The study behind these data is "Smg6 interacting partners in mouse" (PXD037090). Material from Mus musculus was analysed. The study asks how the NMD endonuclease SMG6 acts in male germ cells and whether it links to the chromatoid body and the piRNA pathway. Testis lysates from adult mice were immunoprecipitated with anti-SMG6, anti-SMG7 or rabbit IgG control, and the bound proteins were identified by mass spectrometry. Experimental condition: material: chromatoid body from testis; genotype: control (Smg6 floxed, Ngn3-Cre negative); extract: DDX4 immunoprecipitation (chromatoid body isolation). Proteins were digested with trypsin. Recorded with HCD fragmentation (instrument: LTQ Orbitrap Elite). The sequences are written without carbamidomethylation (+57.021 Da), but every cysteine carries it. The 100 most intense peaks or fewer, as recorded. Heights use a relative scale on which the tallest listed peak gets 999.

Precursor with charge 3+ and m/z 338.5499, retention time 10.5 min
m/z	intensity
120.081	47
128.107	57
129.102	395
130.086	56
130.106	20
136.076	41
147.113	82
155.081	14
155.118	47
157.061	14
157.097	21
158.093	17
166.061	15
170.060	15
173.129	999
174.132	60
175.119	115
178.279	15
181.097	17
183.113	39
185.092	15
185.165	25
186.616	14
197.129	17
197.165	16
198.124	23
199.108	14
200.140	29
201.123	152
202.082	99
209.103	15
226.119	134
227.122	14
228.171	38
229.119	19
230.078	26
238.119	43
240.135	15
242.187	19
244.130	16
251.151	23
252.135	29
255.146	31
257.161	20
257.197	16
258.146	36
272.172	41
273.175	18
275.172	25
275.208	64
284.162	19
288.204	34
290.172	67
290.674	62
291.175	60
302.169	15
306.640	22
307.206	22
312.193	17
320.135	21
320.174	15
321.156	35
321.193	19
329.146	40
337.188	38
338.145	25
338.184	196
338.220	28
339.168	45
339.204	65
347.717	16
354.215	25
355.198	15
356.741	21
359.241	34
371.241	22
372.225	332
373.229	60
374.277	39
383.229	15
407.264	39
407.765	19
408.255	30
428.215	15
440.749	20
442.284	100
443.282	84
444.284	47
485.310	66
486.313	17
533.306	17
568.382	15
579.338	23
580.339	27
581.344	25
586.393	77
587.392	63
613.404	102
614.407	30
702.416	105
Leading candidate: TVTVKIPQK (99%)
Mods: none
Theoretical neutral mass: 1012.6281 Da
Error: -0.2 ppm
Explained intensity: 55%
Bond coverage: 7 of 8
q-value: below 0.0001
Organism: Mus musculus
Peaks accounted for:
- 147.113: y1
- 275.172: y2
- 372.225: y3
- 186.616: y3 2+
- 485.310: y4
- 613.404: y5
- 307.206: y5 2+
- 356.741: y6 2+
- 407.264: y7 2+
- 201.123: b2
- 302.169: b3
- 129.102: y1-H2O
- 130.086: y1-NH3
- 257.161: y2-H2O
- 258.146: y2-NH3
- 354.215: y3-H2O
- 355.198: y3-NH3
- 183.113: b2-H2O
- 284.162: b3-H2O
- 383.229: b4-H2O
- 173.129: a2
- 198.124: PQ-CO internal
- 226.119: PQ internal
- 228.171: VK internal
- 242.187: KI internal
- 339.204: IPQ internal
- 130.106: y1-H2O isotope
- 174.132: a2 isotope
- 227.122: PQ internal isotope
- 373.229: y3 isotope
- 407.765: y7 2+ isotope
- 486.313: y4 isotope
- 614.407: y5 isotope